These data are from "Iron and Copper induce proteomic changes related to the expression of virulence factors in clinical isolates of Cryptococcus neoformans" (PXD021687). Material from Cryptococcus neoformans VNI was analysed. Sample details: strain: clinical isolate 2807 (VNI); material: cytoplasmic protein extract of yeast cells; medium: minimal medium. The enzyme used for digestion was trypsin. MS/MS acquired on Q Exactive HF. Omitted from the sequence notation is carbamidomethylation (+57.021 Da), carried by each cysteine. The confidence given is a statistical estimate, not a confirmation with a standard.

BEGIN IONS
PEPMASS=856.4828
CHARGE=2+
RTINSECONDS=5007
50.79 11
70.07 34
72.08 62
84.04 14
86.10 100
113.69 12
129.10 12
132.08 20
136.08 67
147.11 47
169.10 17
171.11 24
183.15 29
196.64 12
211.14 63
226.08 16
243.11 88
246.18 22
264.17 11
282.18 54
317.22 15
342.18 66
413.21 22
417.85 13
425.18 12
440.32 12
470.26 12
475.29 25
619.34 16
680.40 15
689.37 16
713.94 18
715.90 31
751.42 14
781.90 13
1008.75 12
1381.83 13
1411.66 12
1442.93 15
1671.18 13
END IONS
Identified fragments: 86.10 (L/I immonium) | 211.14 (b2) | 72.08 (V immonium) | 282.18 (b3) | 147.11 (y1) | 70.07 (P immonium) | 715.90 (y16++) | 183.15 (a2) | 475.29 (y5) | 171.11 (internal AV) | 246.18 (y2) | 169.10 (internal PA) | 680.40 (b7) | 317.22 (y3) | 470.26 (internal PSTIA) | 129.10 (y1-H2O) | 264.17 (b3-H2O)
Shortlist: {"LPAPSTIASGTAAVSAAVK": "probable"}
Chemical formula: C75H130N20O25
Theoretical neutral mass: 1710.9516 Da
Precursor mass error: -0.3 ppm
Share of listed intensity explained: 53%
Cleavages seen: 7 of 18
Organism: Cryptococcus neoformans
Residues whose order the peaks leave open: L1-P2, P4-I7, A8-V14, S15-A16